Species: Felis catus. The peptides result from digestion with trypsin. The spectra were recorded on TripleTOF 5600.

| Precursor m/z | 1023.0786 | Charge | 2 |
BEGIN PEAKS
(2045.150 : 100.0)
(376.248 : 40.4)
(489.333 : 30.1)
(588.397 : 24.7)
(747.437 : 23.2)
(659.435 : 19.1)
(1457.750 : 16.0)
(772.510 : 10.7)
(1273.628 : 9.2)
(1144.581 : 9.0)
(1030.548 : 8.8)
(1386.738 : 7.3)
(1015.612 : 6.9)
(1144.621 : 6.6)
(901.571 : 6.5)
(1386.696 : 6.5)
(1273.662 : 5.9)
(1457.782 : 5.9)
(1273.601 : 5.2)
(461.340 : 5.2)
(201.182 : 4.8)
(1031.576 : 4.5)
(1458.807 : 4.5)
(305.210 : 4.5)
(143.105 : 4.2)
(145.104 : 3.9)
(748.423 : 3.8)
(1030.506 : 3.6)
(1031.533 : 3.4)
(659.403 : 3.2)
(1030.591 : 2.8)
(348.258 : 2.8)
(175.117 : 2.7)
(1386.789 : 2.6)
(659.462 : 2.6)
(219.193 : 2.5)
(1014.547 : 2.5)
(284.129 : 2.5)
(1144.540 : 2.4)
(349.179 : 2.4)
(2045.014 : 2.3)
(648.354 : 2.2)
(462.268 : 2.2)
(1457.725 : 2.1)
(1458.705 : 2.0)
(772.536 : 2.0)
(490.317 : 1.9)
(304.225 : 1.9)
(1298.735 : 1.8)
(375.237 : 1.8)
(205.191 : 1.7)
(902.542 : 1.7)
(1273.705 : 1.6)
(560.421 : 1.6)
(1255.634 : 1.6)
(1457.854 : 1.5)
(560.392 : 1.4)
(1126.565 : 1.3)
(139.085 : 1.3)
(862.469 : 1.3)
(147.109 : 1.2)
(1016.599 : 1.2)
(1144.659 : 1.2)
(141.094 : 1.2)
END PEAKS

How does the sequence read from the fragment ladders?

The precursor appears at m/z 1023.0786 with charge 2+; its neutral mass is 2044.143 Da.

y series from the C-terminal end, starting value H2O + H+ (19.018):
y1 175.117: +156.099 = R
y3 349.179: +174.062 = maybe S + S
y4 462.268: +113.089 = L/I
y(n) 747.437: +285.169 = a gap of unknown composition
y(n) 862.469: +115.032 = D
y(n) 1030.548: +168.079 = a gap (could be A + P, in either order)
y(n) 1144.581: +114.033 = N
y(n) 1273.628: +129.047 = E
y(n) 1457.750: +184.122 = a gap (could be A + L/I, in either order)
Going from the last y ion to the whole peptide (MH+): 587.40 = a gap of unknown composition

The b ladder begins at 1.007 (a proton) and is read from the N-terminus:
b1 376.248: +375.241 = A with the terminal +304.21
b2 489.333: +113.085 = L/I
b3 588.397: +99.064 = V
b4 659.435: +71.038 = A
b5 772.536: +113.101 = L/I
b6 901.571: +129.035 = E
b7 1015.612: +114.041 = N
b(n) 1298.735: +283.123 = a gap (could be P + W, in either order)

Sequence with mass gaps: [+304.2054]-ALVALEN(168.079 Da)D(285.169 Da)L(174.062 Da)R. Leu and Ile weigh the same, so both are written L.

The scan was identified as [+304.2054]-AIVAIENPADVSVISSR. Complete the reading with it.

The gap of 168.079 is PA, calculated 168.090.
The gap of 285.169 is VSV, calculated 285.169.
The gap of 174.062 is SS, calculated 174.064.
The peptide's calculated mass is 2044.147 Da.

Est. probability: 0.99
Labelled peaks: y1+ (175.117), tag ion (305.210), a1+ (348.258), y3+ (349.179), b1+ (376.248), a2+ (461.340), y4+ (462.268), b2+ (489.333), b3+ (588.397), b4+ (659.435), y7+ (747.437), b5+ (772.536), y8+ (862.469), b6+ (901.571), parent-NH3++ (1014.547), b7+ (1015.612), y10+ (1030.548), y11-H2O+ (1126.565), y11+ (1144.581), y12-H2O+ (1255.634), y12+ (1273.628), b10+ (1298.735), y13+ (1386.738), y14+ (1457.750), parent+ (2045.150)